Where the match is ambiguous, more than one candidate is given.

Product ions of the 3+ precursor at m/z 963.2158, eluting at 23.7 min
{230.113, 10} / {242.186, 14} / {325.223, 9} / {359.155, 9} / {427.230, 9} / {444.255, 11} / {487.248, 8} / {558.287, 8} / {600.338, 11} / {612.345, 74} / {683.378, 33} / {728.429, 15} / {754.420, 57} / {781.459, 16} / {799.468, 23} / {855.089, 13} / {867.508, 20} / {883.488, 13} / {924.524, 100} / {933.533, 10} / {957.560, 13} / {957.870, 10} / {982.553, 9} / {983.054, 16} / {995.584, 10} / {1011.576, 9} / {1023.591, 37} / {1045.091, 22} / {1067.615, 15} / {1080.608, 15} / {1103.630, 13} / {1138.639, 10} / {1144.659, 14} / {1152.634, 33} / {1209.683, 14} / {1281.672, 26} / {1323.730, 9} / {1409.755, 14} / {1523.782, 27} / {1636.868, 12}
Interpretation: IKTQEKAPVKKINQEEVGLAAPAPTAR
Est. probability: 0.99
Formula: C127H219N37O39 | Intensity explained: 85% | Bonds covered: 16 of 26 | Source protein: Myeloid cell nuclear differentiation antigen (MNDA, P41218) | Location: 93-119 | Protein's organism: Homo sapiens | Residues the ladder does not order: I1-K2, T3-E5, P8-V9, N13-Q14, P22-A23, P24-R27
Ion assignments: y10 at 924.524; y6 at 612.345; y8 at 754.420; y11 at 1023.591; y7 at 683.378; y12 at 1152.634; y15 at 1523.782; y13 at 1281.672; b7 at 799.468; y20^2 at 1045.091; y9 at 867.508; b17^2 13C at 983.054; b7-H2O at 781.459; y21^2 at 1080.608; b6 at 728.429; b19^2 at 1067.615; y22^2 at 1144.659; b2 at 242.186; y16 at 1636.868; b5 at 600.338; y4 at 444.255; b21^2 at 1138.639; b9 at 995.584; int. TQ at 230.113; y25^2 at 1323.730; int. TQE at 359.155; y4-NH3 at 427.230; b3-H2O at 325.223; b17^2 at 982.553; int. KTQE at 487.248

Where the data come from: This sample is of Homo sapiens origin. Recorded for this sample: clinical group: rheumatoid arthritis; material: CD14+ monocytes; method: LC-MS/MS Q Exactive. Peptides were generated by digestion with trypsin. Spectra were acquired by HCD fragmentation.